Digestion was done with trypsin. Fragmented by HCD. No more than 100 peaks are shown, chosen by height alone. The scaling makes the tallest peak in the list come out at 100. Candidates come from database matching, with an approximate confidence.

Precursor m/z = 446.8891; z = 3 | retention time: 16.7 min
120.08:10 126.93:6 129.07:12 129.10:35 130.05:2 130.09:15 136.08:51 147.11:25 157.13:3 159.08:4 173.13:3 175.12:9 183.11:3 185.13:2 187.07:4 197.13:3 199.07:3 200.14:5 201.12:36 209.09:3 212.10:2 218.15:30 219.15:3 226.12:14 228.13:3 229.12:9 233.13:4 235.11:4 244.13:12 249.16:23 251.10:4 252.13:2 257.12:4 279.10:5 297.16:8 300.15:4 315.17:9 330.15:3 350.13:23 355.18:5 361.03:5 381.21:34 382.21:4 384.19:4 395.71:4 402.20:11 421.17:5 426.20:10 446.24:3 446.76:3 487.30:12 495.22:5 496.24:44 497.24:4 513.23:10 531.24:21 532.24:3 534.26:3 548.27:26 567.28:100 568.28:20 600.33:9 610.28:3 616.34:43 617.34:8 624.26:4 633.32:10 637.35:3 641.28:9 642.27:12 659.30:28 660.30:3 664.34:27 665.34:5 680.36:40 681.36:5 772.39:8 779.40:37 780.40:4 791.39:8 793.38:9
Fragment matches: y1+ +K = 147.11, y2+ +A = 218.15, y3+ +Y = 381.21, y4+ +D = 496.24, y5+ +A = 567.28, y6+ +L = 680.36, y10++ = 548.27, b2+ +DK = 244.13, b3+ +A = 315.17, b4+ +S = 402.20, b5+ +E = 531.24, b6+ +Q = 659.30, b6++ = 330.15, b7+ +L = 772.39, y1-H2O+ = 129.10, y1-NH3+ = 130.09, y2-H2O+ = 200.14, y2-NH3+ = 201.12, y7-NH3+ = 791.39, y7-H2O++ = 395.71, b2-H2O+ = 226.12, b3-H2O+ = 297.16, b4-H2O+ = 384.19, b5-H2O+ = 513.23, b5-H2O++ = 257.12, b6-H2O+ = 641.28, b6-NH3+ = 642.27, internal-LA-CO = 157.13, internal-AS = 159.08, internal-LA = 185.13, internal-AD = 187.07, internal-YA = 235.11, internal-DY-CO = 251.10, internal-DY = 279.10, internal-LAD = 300.15, internal-ADY = 350.13, internal-ADYA = 421.17, immonium Y = 136.08, y3+ M+1 = 382.21, y4+ M+1 = 497.24, b5+ M+1 = 532.24, y5+ M+1 = 568.28, b6+ M+1 = 660.30, y6+ M+1 = 681.36
Sequence: DKASEQLADYAK
How sure: 0.99
Modified residues: none | Explained intensity: 70% | Bond coverage: 10 of 11 | Order not fixed by the main ion series: D1-K2